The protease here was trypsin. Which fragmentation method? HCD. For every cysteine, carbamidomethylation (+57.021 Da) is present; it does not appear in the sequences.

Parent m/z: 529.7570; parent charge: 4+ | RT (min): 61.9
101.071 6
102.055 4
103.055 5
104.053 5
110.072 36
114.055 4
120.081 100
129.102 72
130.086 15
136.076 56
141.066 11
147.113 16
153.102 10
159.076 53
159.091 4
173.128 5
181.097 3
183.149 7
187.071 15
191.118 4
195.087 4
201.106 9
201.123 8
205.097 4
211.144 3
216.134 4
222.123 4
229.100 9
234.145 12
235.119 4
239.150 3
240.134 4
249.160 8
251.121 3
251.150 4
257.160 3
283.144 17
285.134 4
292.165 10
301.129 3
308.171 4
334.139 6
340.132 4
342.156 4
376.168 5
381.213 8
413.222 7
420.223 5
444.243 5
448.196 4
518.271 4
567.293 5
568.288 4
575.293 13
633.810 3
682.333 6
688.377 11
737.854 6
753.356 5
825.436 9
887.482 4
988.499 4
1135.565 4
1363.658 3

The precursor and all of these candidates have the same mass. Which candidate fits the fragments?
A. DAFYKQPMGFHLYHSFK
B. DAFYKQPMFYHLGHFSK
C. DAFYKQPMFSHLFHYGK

B.

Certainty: 0.99
Fragment annotation: 101.071 imm. Q | 104.053 imm. M | 110.072 imm. H | 120.081 imm. F | 129.102 y1-H2O | 130.086 y1-NH3 | 136.076 imm. Y | 147.113 y1 | 159.076 a2 | 187.071 b2 | 195.087 int(GH) | 201.106 int(PM-CO) | 216.134 y2-H2O | 229.100 int(PM) | 234.145 y2 | 251.150 int(HL) | 257.160 int(KQ) | 285.134 int(HF) | 292.165 int(YK) | 301.129 int(YH) | 308.171 int(HLG) | 334.139 b3 | 342.156 int(GHF) | 376.168 int(PMF) | 381.213 y3 | 413.222 y7^2 | 420.223 int(YKQ) | 448.196 int(FYH) | 518.271 y4 | 567.293 int(FYKQ) | 568.288 y9^2 | 575.293 y5 | 633.810 y10^2 | 682.333 y11^2 | 688.377 y6 | 737.854 y12-NH3^2 | 753.356 b6 | 825.436 y7 | 988.499 y8 | 1135.565 y9 | 1363.658 y11